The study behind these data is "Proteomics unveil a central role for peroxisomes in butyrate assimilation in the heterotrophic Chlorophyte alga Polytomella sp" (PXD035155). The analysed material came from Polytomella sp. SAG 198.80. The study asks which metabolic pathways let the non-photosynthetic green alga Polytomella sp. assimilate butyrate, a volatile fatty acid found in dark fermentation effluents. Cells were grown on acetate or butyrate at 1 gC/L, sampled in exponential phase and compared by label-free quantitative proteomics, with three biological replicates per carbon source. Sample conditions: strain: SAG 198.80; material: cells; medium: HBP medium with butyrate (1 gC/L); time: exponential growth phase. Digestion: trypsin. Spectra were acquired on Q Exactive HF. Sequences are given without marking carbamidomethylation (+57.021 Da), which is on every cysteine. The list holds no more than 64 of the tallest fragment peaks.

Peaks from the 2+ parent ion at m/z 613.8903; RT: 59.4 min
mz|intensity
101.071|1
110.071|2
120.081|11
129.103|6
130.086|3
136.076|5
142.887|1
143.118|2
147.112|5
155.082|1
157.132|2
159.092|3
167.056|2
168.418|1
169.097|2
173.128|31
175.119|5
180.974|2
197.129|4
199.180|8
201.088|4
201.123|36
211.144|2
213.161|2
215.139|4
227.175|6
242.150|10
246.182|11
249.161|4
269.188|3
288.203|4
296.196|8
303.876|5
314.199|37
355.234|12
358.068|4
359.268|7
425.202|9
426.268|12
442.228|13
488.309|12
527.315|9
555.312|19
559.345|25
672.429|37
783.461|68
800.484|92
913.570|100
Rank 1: SLLLQLAEIVK (prob. 0.99)
Elemental formula: C57H103N13O16
Precursor error: +1.2 ppm
Share of listed intensity explained: 78%
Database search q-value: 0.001
Precursor neutral mass: 1225.766 Da
Matched peaks: imm Q = 101.07, y1-H2O = 129.10, y1-NH3 = 130.09, y1 = 147.11, a2 = 173.13, internal-LL-CO = 199.18, internal-AE = 201.09, b2 = 201.12, internal-IV = 213.16, internal-LL = 227.18, internal-LQ = 242.15, y2 = 246.18, b3-H2O = 296.20, internal-LLQ = 355.23, y3 = 359.27, internal-LQLA = 426.27, internal-QLAE = 442.23, y4 = 488.31, y5 = 559.35, y6 = 672.43, y7-NH3 = 783.46, y7 = 800.48, y8 = 913.57